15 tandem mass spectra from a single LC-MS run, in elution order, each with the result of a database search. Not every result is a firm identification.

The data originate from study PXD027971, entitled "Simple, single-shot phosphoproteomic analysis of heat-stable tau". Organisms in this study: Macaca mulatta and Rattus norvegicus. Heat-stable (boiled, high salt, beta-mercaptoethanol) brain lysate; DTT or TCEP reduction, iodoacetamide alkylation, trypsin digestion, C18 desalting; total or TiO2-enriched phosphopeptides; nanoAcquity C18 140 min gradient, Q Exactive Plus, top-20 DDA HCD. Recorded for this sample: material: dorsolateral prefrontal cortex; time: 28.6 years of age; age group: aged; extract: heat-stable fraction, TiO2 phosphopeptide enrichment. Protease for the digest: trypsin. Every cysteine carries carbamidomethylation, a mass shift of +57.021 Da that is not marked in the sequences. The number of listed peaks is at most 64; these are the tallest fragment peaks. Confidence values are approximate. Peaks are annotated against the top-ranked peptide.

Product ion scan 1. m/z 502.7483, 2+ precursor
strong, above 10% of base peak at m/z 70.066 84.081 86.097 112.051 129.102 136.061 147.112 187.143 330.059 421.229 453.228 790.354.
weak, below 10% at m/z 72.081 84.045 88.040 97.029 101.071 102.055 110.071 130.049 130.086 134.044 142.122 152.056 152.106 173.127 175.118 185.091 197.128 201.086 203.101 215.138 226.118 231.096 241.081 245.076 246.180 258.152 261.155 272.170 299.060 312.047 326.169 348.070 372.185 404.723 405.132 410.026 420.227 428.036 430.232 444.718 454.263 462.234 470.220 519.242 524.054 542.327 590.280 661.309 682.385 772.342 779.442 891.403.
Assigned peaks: y1 at 147.112 | y2 at 261.155 | y4 at 519.242 | y5 at 590.280 | y6 at 661.309 | y7 at 790.354 | y8 at 891.403 | b2 at 215.138 | y1-18 at 129.102 | y1-17 at 130.086 | y3-18 at 372.185 | y7-18 at 772.342 | b2-18 at 197.128 | b3-18 at 326.169 | a2 at 187.143 | immonium E-18 at 84.045 | immonium K-17 at 84.081 | immonium L/I at 86.097 | immonium E at 102.055
Peptide candidates:
- LTEAAEQ(+0.98)NK (0.95)
Molecular formula: C41H69N11O18; Precursor mass error: -0.2 ppm

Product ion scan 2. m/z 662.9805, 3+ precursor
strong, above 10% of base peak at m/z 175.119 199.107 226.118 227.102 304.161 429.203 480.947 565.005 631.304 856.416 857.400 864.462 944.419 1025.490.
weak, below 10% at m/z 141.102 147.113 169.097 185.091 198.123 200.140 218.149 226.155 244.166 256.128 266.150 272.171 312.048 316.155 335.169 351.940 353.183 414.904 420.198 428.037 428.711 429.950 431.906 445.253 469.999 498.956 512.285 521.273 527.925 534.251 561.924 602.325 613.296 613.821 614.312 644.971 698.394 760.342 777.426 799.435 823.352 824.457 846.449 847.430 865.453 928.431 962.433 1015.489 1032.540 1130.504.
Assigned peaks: y1 at 175.119 | y2 at 304.161 | y4 at 534.251 | y5 at 631.304 | y5^2 at 316.155 | y6 at 760.342 | y7 at 857.400 | y7^2 at 429.203 | y8 at 928.431 | y9 at 1025.490 | b2 at 200.140 | b9 at 962.433 | y5-18 at 613.296 | y7-18^2 at 420.198 | b5-18 at 512.285 | b8-18 at 777.426 | b9-98 at 864.462 | b9-18 at 944.419 | b11-98 at 1032.540 | int. PA-28 at 141.102 | int. PA at 169.097 | int. TP at 199.107 | int. PQ(+0.98) at 227.102 | int. PPA at 266.150
Peptide candidates:
- AKTQTPPAS(+79.97)PAPQ(+0.98)PTEER (0.80)
- AKTQT(+79.97)PPASPAPQPTEER selected as M+1 (0.10)

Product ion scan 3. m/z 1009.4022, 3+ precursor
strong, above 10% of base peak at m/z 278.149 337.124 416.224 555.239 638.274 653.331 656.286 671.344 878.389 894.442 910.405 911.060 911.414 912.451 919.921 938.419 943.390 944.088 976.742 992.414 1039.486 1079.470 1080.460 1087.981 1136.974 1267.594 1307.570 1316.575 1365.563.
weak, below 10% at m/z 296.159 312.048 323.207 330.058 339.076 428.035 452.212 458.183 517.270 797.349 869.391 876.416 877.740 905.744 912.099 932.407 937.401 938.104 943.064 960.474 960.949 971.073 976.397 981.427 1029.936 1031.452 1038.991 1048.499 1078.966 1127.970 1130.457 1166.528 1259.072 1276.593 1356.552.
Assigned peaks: y4 at 416.224 | y5 at 517.270 | y7 at 671.344 | y10 at 992.414 | b3 at 296.159 | b7 at 656.286 | y7-18 at 653.331 | y10-98 at 894.442 | y22-98^2 at 1136.974 | y27-98^2 at 1365.563 | b3-18 at 278.149 | b5-18 at 452.212 | b7-18 at 638.274 | b10-18 at 960.474 | b11-17 at 1048.499 | parent-98^3 at 976.742 | int. PPK at 323.207 | int. PSSGE at 458.183 | int. PPSSGE at 555.239
Peptide candidates:
- TPPSSGEPPKSGDRS(+79.97)GYSS(+79.97)PGS(+79.97)PGTPGSR (0.40)
- TPPSSGEPPKSGDRSGY(+79.97)SS(+79.97)PGS(+79.97)PGTPGSR (0.35)

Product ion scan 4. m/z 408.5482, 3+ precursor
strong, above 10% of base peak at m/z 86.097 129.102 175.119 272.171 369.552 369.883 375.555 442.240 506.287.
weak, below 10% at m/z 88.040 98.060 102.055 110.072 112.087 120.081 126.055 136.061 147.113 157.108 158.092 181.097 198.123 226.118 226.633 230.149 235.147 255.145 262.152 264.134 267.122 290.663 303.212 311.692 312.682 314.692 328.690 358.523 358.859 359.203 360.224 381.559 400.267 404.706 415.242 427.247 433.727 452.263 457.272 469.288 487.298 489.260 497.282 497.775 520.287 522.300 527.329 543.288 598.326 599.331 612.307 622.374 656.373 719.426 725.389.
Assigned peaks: y1 at 175.119 | y2 at 272.171 | y3 at 400.267 | b4 at 527.329 | b5 at 656.373 | b5^2 at 328.690 | y1-18 at 157.108 | y1-17 at 158.092 | y2-17 at 255.145 | y4-98 at 469.288 | y4-98^2 at 235.147 | y5-98 at 598.326 | y7-98^2 at 442.240 | y8-98^2 at 506.287 | b6-98 at 725.389 | b7-98^2 at 427.247 | parent-98^3 at 375.555 | int. KREE at 543.288 | immonium L/I at 86.097 | immonium E at 102.055 | immonium R-17 at 112.087 | y5-98 iso1 at 599.331
Peptide candidates:
- LKREES(+79.97)KPR selected as M+1 (0.99)
Molecular formula: C48H88N17O18P

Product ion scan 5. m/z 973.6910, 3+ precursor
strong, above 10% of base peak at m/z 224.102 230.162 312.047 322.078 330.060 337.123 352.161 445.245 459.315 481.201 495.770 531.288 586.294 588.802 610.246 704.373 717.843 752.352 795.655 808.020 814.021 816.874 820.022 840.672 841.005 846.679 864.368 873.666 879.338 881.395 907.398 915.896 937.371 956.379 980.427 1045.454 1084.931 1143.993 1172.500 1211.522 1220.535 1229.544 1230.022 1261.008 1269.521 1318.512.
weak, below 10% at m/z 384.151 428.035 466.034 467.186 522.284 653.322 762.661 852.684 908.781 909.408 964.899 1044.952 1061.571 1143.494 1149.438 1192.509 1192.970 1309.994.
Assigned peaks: y3 at 459.315 | y3^2 at 230.162 | y7^2 at 445.245 | y8^2 at 495.770 | y9 at 1061.571 | y9^2 at 531.288 | y10^2 at 588.802 | y11^2 at 653.322 | y12^2 at 717.843 | y9-18^2 at 522.284 | y13-98^2 at 752.352 | y14-98^2 at 816.874 | y15-98^2 at 881.395 | y16-98^2 at 964.899 | y22-98^2 at 1318.512 | int. PGS(+79.97) at 322.078
Peptide candidates:
- GQPGS(+79.97)QEES(+79.97)EES(+79.97)EEDATSEVDKRR (0.90)
Molecular formula: C104H170N33O59P3; Precursor mass error: -0.6 ppm

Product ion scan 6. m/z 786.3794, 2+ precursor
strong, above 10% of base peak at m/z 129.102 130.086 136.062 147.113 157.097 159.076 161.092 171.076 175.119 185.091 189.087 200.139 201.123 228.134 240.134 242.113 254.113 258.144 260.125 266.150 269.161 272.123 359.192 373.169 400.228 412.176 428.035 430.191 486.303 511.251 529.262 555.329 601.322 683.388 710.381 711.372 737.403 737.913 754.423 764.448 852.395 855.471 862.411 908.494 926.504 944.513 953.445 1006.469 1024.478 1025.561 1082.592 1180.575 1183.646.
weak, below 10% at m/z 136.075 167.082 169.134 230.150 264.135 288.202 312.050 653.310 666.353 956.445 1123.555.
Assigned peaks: y1 at 175.119 | y2 at 288.202 | y4 at 486.303 | y7 at 852.395 | y8 at 953.445 | y9 at 1024.478 | y10 at 1123.555 | y11 at 1180.575 | b2 at 189.087 | y5-98 at 555.329 | y6-98 at 683.388 | y7-98 at 754.423 | y8-98 at 855.471 | y9-98 at 926.504 | y9-18 at 1006.469 | y11-98 at 1082.592 | y12-98 at 1183.646 | b2-18 at 171.076 | b3-18 at 272.123 | b4-18 at 373.169 | b5-18 at 430.191 | b6-18 at 529.262 | a2 at 161.092 | int. GV-28 at 129.102 | int. GV at 157.097 | int. TG at 159.076 | int. GVA at 228.134 | int. TGV-18 at 240.134 | int. TTG-18 at 242.113 | int. TGV at 258.144 | int. TTG at 260.125 | int. TTGV at 359.192
Peptide candidates:
- TSTTGVATAQS(+79.97)PTLR selected as M+1 (0.99)
Molecular formula: C61H108N19O27P

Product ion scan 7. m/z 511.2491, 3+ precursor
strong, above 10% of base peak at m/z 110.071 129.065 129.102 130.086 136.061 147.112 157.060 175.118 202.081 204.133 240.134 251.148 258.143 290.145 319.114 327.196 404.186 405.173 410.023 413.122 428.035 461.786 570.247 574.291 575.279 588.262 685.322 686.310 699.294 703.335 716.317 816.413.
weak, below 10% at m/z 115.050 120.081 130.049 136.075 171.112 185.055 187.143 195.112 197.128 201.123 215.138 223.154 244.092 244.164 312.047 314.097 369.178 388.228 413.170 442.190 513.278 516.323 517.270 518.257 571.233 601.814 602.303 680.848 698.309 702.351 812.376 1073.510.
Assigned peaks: y1 at 175.118 | y2 at 290.145 | y3 at 404.186 | y4 at 517.270 | y5 at 574.291 | y6 at 703.335 | y7 at 816.413 | y9 at 1073.510 | b2 at 202.081 | b5 at 588.262 | b6 at 716.317 | y6-18 at 685.322 | y6-17 at 686.310 | b2-17 at 185.055 | b3-17 at 314.097 | b4-17 at 442.190 | b5-18 at 570.247 | b5-17 at 571.233 | b6-18 at 698.309 | b6-17 at 699.294 | b7-17 at 812.376
Peptide candidates:
- SNEKEQLQ(+0.98)GLNDR (0.50)
- SNEKEQLQGLN(+0.98)DR (0.50)

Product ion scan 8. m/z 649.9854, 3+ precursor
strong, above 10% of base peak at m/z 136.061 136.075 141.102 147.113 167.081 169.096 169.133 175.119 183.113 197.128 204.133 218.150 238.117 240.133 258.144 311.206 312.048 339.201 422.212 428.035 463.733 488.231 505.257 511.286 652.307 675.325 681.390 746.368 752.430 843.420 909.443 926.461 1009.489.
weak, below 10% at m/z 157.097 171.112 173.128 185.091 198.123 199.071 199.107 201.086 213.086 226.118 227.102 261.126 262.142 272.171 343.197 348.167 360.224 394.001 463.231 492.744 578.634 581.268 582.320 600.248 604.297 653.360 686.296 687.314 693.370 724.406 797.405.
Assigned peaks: y1 at 147.113 | y2 at 218.150 | y4 at 360.224 | y6 at 604.297 | y7 at 675.325 | y8 at 746.368 | y9 at 843.420 | y9^2 at 422.212 | b2 at 197.128 | b4 at 339.201 | b8 at 681.390 | b9 at 752.430 | y4-17 at 343.197 | y10-98 at 926.461 | y10-98^2 at 463.733 | a2 at 169.133 | a4 at 311.206 | int. PAA at 240.133 | int. PAAVTA at 511.286
Peptide candidates:
- VPAAVTAAAATT(+79.97)PAAEDAAAK (0.95)
Molecular formula: C80H135N22O32P; Precursor mass error: -0.3 ppm; Cleavage: one end was not made by the enzyme

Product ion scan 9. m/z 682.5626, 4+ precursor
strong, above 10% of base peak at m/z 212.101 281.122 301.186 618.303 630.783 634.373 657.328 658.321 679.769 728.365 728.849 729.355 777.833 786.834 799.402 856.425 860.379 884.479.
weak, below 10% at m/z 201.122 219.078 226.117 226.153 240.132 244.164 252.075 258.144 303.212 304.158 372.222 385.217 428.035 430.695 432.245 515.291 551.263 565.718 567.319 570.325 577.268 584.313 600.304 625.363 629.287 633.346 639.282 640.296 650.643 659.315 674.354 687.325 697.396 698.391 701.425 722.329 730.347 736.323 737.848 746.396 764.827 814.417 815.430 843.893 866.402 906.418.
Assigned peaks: y2 at 244.164 | y3 at 301.186 | y4 at 372.222 | y6 at 600.304 | y7 at 657.328 | y8 at 728.365 | y9 at 799.402 | y10 at 856.425 | b10^2 at 565.718 | b12^2 at 679.769 | b13^2 at 736.323 | b14^2 at 786.834 | y2-18 at 226.153 | y7-17 at 640.296 | b5-98 at 551.263 | b12-98^2 at 630.783 | b13-98^2 at 687.325 | b14-98^2 at 737.848 | b14-18^2 at 777.833 | int. AGP at 226.117
Peptide candidates:
- S(+79.97)RSHTSEGAHLDITPNSGAAGNNAGPK selected as M+1 (0.40)
- SRS(+79.97)HTSEGAHLDITPNSGAAGNNAGPK selected as M+1 (0.25)
- SRSHTS(+79.97)EGAHLDITPNSGAAGNNAGPK selected as M+1 (0.20)
- SRSHT(+79.97)SEGAHLDITPNSGAAGNNAGPK selected as M+1 (0.10)

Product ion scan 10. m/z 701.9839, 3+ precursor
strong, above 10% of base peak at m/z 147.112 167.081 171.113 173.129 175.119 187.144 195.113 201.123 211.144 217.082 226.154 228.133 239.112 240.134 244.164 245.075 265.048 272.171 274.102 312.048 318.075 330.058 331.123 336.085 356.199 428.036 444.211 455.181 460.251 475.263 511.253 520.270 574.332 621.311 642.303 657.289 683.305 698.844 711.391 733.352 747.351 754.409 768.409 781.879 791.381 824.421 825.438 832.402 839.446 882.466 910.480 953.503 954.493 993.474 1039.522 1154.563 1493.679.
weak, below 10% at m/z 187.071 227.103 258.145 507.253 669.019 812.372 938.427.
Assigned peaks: y1 at 175.119 | y4 at 475.263 | y5 at 574.332 | y6 at 711.391 | y6^2 at 356.199 | y7 at 768.409 | y8 at 839.446 | y9 at 910.480 | y10 at 1039.522 | y10^2 at 520.270 | y11 at 1154.563 | y12^2 at 642.303 | y13^2 at 698.844 | b2 at 171.113 | b3 at 228.133 | b5 at 444.211 | y10-18^2 at 511.253 | y14-98^2 at 733.352 | y15-98^2 at 781.879 | y16-98^2 at 832.402 | int. GDT at 274.102
Peptide candidates:
- GIGDTPS(+79.97)LEDEAAGHVTQAR (0.99)
Molecular formula: C83H135N26O36P; Precursor mass error: +1.4 ppm; Cleavage: one end was not made by the enzyme

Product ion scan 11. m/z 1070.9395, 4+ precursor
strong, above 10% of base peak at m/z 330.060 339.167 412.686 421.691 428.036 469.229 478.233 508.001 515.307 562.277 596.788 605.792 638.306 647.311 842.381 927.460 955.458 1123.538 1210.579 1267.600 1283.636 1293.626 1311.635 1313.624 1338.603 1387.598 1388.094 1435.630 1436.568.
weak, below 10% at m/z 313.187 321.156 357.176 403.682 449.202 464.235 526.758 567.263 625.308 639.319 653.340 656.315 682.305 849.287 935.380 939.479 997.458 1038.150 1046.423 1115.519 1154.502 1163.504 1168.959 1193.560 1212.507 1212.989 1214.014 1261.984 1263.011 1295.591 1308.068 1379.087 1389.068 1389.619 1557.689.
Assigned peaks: y4 at 515.307 | y5 at 682.305 | b5 at 567.263 | b8 at 842.381 | b8^2 at 421.691 | b9 at 955.458 | b9^2 at 478.233 | b10^2 at 526.758 | b11 at 1123.538 | b11^2 at 562.277 | b12 at 1210.579 | b12^2 at 605.792 | b13 at 1311.635 | b13^2 at 656.315 | y18-18^2 at 1046.423 | y21-98^2 at 1168.959 | y23-98^2 at 1263.011 | y26-98^2 at 1436.568 | b8-18^2 at 412.686 | b9-18^2 at 469.229 | b12-17 at 1193.560 | b12-18^2 at 596.788 | b13-18 at 1293.626 | b13-18^2 at 647.311 | a9 at 927.460 | a13 at 1283.636 | int. PAST at 357.176 | int. TPSY at 449.202
Peptide candidates:
- SRGEHSSTLPASTPSYTSGTS(+79.97)PTSLSSLEEDSDS(+79.97)S(+79.97)PSRR (0.20)
- SRGEHSSTLPASTPSYTSGTSPTS(+79.97)LSSLEEDSDS(+79.97)S(+79.97)PSRR (0.15)
- SRGEHSSTLPASTPSYTSGTSPTSLS(+79.97)SLEEDSDS(+79.97)S(+79.97)PSRR (0.10)
- SRGEHSSTLPASTPSYTSGTSPTSLSS(+79.97)LEEDSDS(+79.97)S(+79.97)PSRR (0.10)

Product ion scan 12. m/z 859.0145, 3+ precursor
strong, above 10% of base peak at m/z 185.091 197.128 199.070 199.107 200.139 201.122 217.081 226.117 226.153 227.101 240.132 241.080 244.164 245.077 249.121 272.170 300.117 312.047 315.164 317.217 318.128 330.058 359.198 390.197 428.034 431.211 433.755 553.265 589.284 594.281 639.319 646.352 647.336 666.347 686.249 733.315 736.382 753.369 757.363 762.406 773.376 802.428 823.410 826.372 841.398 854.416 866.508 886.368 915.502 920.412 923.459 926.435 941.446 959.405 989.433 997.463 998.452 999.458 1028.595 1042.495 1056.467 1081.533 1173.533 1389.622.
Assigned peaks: y3 at 390.197 | y4 at 553.265 | y5 at 666.347 | y6 at 753.369 | y7 at 854.416 | y8 at 941.446 | y9 at 1042.495 | y10 at 1173.533 | y12 at 1389.622 | b2-17 at 199.070
Peptide candidates:
- QSS(+79.97)PDQVS(+79.97)PVSEMTSTSLYQDK selected as M+1 (0.75)
- Q(+0.98)SSPDQVS(+79.97)PVS(+79.97)EMTSTSLYQDK (0.05)

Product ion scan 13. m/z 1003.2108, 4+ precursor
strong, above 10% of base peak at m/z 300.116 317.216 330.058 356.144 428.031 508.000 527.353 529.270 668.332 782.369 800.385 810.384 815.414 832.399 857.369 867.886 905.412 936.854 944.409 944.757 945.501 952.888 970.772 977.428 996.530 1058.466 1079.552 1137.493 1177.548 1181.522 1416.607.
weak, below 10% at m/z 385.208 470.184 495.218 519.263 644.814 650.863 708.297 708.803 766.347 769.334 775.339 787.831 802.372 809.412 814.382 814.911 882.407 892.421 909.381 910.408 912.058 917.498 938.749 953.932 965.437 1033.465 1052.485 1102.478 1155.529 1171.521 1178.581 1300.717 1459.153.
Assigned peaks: y3 at 317.216 | y5 at 527.353 | y9 at 996.530 | y10 at 1177.548 | b4 at 495.218 | b7 at 857.369 | b12^2 at 708.297 | b16^2 at 909.381 | b17^2 at 952.888 | b27^2 at 1416.607 | b27^3 at 944.757 | y10-98 at 1079.552 | b22-18^2 at 1171.521 | int. DSP at 300.116 | int. SPLS at 385.208 | int. PDEQ at 470.184 | b12^2 iso1 at 708.803
Peptide candidates:
- HEEVSQFKEEGDASEDSPLSSASSQAVT(+79.97)PDEQPILGK selected as M+1 (0.85)
Molecular formula: C165H259N44O70P

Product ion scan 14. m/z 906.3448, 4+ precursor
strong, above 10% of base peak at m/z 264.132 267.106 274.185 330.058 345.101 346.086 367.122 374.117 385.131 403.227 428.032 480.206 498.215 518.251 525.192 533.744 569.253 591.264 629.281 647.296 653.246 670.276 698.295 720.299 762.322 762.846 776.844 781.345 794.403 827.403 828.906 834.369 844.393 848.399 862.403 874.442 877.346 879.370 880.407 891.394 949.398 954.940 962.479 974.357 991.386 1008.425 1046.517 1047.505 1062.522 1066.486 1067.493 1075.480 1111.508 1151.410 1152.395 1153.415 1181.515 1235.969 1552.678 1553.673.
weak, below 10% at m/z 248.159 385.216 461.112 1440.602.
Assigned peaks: y2 at 274.185 | y3 at 403.227 | y4 at 518.251 | y5 at 647.296 | y6 at 762.322 | y7 at 877.346 | y8 at 991.386 | y9 at 1151.410 | b2 at 267.106 | b4 at 525.192 | b5 at 653.246 | b6 at 781.345 | b7 at 880.407 | b8 at 1066.486 | b8^2 at 533.744 | b9 at 1181.515 | b9^2 at 591.264 | b11^2 at 720.299 | b12 at 1552.678 | b12^2 at 776.844 | b20^2 at 1235.969 | y3-18 at 385.216 | y5-18 at 629.281 | y8-17 at 974.357 | b7-18 at 862.403 | int. NDD at 345.101 | int. DDD at 346.086 | int. DEE at 374.117 | int. DDDD at 461.112 | b8 iso1 at 1067.493 | b12 iso1 at 1553.673
Peptide candidates:
- HEEEQKVWDEEINDDDDDDNCNDDEDEVR selected as M+1 (0.85)
- HEEEQKVWDEEIN(+0.98)DDDDDDNCNDDEDEVR (0.10)
- HEEEQKVWDEEINDDDDDDN(+0.98)CNDDEDEVR (0.05)
Molecular formula: C142H205N41O69S

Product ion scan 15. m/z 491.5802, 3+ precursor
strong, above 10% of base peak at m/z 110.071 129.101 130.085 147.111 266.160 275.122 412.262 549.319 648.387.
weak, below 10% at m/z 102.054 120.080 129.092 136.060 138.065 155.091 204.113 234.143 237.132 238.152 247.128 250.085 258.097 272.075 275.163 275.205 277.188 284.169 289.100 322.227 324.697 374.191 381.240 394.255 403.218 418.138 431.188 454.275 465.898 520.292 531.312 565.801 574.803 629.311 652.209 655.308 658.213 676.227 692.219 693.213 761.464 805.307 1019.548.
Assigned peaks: y1 at 147.111 | y5 at 549.319 | y5^2 at 275.163 | y6 at 648.387 | y6^2 at 324.697 | y7 at 761.464 | y7^2 at 381.240 | y1-18 at 129.101 | y1-17 at 130.085 | y5-18 at 531.312 | y5-18^2 at 266.160 | int. TSTL at 403.218 | immonium F at 120.080
Peptide candidates:
- ANNFS(+79.97)PLVTSTLK selected as M+1 (0.60)